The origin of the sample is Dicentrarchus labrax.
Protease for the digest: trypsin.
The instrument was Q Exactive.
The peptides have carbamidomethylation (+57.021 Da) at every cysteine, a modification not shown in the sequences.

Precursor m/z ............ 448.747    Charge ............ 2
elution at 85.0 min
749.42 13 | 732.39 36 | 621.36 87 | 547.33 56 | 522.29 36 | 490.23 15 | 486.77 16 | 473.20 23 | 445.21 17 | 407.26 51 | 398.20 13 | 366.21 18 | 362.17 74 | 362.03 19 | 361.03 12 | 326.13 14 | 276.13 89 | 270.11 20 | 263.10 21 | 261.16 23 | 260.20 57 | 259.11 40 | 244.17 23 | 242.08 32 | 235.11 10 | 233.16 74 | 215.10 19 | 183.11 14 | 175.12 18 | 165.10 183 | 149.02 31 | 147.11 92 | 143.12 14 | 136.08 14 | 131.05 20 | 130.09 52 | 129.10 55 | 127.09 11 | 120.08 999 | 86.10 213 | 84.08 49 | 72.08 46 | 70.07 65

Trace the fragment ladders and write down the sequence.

In neutral form, the 2+ precursor at m/z 448.747 has a mass of 895.479 Da.

y ladder (C-terminus first), start = water + proton (19.018):
y1 147.11: +128.09 = K
y2 260.20: +113.09 = L/I
y3 407.26: +147.06 = F
y4 522.29: +115.03 = D
y5 621.36: +99.07 = V
y6 749.42: +128.06 = Q
From the final y ion to the whole peptide (MH+): 147.07 = F

From the N-terminus, the b series, with one proton (1.007) as its origin:
b2 276.13: +275.12 = a gap, perhaps F + Q, or K + M(+15.99)
b4 490.23: +214.10 = a gap, perhaps D + V
Delta (MH+ - H2O - last b): 388.25 = an unresolved gap

Spectrum assigned to FQVDFIK (calc. 895.480 Da). The mass differences alone cannot distinguish L from I.

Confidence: very strong
Peaks accounted for: 120.08 -> F immonium; 86.10 -> L/I immonium; 147.11 -> y1; 276.13 -> b2; 621.36 -> y5; 362.17 -> internal VDF; 233.16 -> internal FI-CO; 260.20 -> y2; 129.10 -> y1-H2O; 130.09 -> y1-NH3; 407.26 -> y3; 84.08 -> K-NH3 immonium; 72.08 -> V immonium; 259.11 -> b2-NH3; 522.29 -> y4; 732.39 -> y6-NH3; 473.20 -> b4-NH3; 261.16 -> internal FI; 263.10 -> internal DF; 215.10 -> internal VD; 366.21 -> y6-H2O++; 490.23 -> b4; 749.42 -> y6; 235.11 -> internal DF-CO